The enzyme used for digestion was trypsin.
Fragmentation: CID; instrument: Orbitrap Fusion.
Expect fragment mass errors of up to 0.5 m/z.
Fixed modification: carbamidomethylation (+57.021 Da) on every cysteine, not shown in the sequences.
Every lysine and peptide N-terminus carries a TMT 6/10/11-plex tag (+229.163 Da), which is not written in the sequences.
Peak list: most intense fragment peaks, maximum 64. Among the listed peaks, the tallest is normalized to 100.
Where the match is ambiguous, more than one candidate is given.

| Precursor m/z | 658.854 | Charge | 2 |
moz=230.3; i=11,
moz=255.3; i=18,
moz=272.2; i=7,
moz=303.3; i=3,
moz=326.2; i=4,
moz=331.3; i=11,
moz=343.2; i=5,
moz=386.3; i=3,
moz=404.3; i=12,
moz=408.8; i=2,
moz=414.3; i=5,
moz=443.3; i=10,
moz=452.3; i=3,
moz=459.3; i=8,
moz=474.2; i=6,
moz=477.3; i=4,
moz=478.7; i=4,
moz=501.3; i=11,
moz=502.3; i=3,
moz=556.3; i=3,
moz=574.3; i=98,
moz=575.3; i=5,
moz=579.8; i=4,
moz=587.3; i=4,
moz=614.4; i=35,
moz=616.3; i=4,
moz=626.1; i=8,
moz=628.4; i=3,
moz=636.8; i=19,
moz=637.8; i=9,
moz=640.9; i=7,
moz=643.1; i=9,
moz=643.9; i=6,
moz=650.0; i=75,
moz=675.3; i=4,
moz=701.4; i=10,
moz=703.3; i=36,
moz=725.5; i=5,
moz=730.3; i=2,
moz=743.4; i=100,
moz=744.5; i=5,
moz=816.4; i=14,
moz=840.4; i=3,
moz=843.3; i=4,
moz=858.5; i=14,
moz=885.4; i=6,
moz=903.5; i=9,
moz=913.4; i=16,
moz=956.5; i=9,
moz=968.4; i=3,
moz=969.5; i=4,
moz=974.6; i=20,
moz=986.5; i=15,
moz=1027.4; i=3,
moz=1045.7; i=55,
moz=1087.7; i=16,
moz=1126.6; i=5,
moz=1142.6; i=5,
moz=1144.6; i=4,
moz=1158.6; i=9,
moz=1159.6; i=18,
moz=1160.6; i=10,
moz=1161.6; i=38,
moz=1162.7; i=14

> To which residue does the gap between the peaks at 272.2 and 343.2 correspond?
The interval measures 71.0 and matches alanine (A), residue mass 71.0.

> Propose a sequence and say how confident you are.
TQDEISAAPR
Match probability: 99%

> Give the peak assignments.
y2	272.2
a1	303.3
y3-NH3	326.2
b1	331.3
y3	343.2
y4	414.3
b2	459.3
y5	501.3
y5 M+1	502.3
b3-H2O	556.3
b3	574.3
b3 M+1	575.3
y6	614.4
p-H2O^2	650.0
b4	703.3
y7-H2O	725.5
y7	743.4
y7 M+1	744.5
b5	816.4
y8-H2O	840.4
y8	858.5
b6-H2O	885.4
b6	903.5
b7-H2O	956.5
y9-NH3	969.5
b7	974.6
y9	986.5
b8	1045.7
b9	1142.6

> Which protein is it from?
Dynein heavy chain 17 (PAPYR_7802, A0ABQ8UEL3), residues 4734 to 4743.

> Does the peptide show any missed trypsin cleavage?
Missed cleavages: none.